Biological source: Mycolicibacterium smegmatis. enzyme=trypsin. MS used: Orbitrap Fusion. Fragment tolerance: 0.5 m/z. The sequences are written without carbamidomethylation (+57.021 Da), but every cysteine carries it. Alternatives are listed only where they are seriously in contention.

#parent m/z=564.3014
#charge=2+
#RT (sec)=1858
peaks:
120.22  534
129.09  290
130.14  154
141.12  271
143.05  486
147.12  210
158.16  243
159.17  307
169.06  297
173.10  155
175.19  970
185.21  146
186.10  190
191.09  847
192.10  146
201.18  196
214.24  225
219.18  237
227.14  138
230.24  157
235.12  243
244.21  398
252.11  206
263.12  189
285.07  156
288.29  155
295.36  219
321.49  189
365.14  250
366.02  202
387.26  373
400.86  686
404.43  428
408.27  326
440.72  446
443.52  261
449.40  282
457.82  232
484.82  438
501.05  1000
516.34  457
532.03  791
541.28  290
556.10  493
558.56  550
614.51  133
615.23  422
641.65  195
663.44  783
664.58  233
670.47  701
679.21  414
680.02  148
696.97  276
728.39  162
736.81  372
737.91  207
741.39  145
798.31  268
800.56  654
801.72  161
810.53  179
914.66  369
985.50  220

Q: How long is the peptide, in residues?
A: Peptide length = 10 residues.

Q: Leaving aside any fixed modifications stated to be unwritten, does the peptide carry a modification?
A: No, nothing to report.

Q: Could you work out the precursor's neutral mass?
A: 1126.588 Da, obtained as 2 × (m/z − 1.00728).

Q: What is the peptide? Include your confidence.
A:
  AAANHFELVR 0.99

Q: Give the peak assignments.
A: y1 (175.19); y3 (387.26); y4 (516.34); y5 (663.44); y6 (800.56); y6^2+ (400.86); y7 (914.66); y7^2+ (457.82); y8 (985.50); b2 (143.05); b3 (214.24); b7 (741.39); y1-17 (158.16); a3 (186.10); F immonium (120.22); y5 iso1 (664.58); y6 iso1 (801.72)

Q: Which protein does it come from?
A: SnoaL-like domain-containing protein (MSMEI_2826, I7FCP2), residues 159 to 168 (other genes whose proteins hold it: 1).

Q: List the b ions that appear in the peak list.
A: b2, b3 and b7.